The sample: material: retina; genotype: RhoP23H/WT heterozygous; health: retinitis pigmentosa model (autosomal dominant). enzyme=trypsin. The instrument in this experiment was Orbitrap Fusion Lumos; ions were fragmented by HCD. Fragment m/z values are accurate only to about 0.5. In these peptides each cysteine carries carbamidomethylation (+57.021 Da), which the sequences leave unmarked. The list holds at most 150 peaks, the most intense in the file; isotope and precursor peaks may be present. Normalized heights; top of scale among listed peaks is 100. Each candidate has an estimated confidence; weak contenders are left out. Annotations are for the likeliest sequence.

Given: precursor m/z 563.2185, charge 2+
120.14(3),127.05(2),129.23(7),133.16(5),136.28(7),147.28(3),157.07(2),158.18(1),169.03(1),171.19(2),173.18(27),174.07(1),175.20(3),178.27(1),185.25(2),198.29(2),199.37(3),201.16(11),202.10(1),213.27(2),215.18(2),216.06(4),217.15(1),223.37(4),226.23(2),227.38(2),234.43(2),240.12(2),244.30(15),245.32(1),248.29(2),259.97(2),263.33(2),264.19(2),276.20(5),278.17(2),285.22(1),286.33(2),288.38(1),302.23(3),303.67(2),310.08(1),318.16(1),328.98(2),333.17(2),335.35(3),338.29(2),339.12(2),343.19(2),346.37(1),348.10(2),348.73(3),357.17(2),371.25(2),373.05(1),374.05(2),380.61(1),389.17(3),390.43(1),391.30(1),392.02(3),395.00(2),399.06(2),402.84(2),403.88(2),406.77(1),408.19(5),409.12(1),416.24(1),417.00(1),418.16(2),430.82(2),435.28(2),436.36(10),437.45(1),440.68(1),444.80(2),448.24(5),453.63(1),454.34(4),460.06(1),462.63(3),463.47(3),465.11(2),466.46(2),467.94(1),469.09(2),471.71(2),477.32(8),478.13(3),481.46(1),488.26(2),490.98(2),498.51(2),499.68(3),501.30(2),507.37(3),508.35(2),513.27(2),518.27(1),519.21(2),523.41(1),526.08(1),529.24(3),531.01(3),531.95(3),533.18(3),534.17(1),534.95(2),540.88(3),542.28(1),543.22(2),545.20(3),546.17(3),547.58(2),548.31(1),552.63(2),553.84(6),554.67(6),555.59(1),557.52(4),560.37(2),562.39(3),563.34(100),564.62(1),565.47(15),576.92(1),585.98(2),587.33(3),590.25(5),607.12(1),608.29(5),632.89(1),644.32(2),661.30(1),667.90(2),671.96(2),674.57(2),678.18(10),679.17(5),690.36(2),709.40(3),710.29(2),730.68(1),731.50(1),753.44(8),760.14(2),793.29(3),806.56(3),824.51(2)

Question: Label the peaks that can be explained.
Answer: y1 175.20 | y2 335.35 | y3 436.36 | y4 565.47 | y7++ 477.32 | b2 173.18 | b3 333.17 | b4 448.24 | b6 690.36 | y3 M+1 437.45

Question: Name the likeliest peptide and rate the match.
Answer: GDCDLETCR, probability 99%